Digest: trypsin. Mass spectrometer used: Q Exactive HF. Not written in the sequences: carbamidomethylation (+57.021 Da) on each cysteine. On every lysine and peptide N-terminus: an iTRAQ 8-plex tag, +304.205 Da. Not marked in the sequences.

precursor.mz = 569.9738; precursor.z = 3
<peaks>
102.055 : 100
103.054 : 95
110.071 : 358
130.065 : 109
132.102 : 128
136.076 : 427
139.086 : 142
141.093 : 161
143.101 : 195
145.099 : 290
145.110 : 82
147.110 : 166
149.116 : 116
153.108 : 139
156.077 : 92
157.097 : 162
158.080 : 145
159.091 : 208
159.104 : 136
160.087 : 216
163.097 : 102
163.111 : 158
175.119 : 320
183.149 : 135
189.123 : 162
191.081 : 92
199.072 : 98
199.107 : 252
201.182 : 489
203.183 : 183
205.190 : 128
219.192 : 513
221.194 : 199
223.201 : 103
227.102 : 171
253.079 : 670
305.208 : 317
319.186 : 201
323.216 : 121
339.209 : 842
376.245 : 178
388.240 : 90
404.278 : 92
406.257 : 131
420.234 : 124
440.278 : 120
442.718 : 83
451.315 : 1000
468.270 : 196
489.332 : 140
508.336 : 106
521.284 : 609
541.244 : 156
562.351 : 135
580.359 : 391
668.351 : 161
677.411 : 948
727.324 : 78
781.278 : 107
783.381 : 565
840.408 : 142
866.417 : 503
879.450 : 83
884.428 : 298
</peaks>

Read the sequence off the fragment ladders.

The precursor is at m/z 569.9738, its charge is 3+, and its neutral mass is 1706.900 Da.

y ladder from the C-terminus, baseline water + proton = 19.018:
y1 451.315: +432.297 = K(+304.21)
y2 580.359: +129.044 = E
y3 677.411: +97.052 = P
Delta (MH+ - last y): 1030.50 = a gap that this step does not resolve

b series (read from the N-terminus; start 1.007, a proton):
b1 406.257: +405.250 = T with the terminal +304.21
b2 521.284: +115.027 = D
b3 668.351: +147.067 = F
b4 783.381: +115.030 = D
b5 884.428: +101.047 = T

Joining the ladders at b 884.428 and y 677.411: 147.08 = F

The matched sequence, TDFDTFPEK, has a theoretical mass of 1706.898 Da.

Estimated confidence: very strong
Marked peaks: 102.055 [imm E], 305.208 [intact tag], 339.209 [y(3)²⁺], 406.257 [b(1)], 451.315 [y(1)], 521.284 [b(2)], 562.351 [y(2)-H2O], 580.359 [y(2)], 668.351 [b(3)], 677.411 [y(3)], 783.381 [b(4)], 866.417 [b(5)-H2O], 884.428 [b(5)]